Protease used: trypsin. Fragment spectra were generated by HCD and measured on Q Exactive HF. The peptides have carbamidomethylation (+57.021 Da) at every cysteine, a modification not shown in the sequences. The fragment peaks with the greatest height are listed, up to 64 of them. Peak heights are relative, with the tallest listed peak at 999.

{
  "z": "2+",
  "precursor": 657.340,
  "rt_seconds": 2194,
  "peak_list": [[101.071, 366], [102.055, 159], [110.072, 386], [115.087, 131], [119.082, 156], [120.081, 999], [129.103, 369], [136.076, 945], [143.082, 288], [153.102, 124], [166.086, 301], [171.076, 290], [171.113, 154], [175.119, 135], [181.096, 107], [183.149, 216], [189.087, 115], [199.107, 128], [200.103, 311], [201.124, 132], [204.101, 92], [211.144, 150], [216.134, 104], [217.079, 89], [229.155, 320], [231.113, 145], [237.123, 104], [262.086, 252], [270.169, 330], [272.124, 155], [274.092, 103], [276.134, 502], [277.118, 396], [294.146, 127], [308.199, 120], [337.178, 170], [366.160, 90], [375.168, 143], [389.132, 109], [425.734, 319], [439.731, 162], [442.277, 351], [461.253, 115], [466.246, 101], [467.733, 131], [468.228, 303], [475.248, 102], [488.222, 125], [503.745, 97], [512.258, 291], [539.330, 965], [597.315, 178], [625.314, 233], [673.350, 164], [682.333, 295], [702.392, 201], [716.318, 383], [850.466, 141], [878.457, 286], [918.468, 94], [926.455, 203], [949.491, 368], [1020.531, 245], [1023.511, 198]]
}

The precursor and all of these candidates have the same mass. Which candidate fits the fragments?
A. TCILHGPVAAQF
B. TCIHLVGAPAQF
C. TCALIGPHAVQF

Final answer: A, TCILHGPVAAQF.

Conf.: 99%
Fragment annotation: 101.071 (Q immonium), 110.072 (H immonium), 120.081 (F immonium), 166.086 (y1), 262.086 (b2), 276.134 (y2-H2O), 277.118 (y2-NH3), 294.146 (y2), 375.168 (b3), 439.731 (b8++), 466.246 (b9-H2O++), 475.248 (b9++), 597.315 (a5), 625.314 (b5), 682.333 (b6), 850.466 (a8), 878.457 (b8), 949.491 (b9), 1020.531 (b10)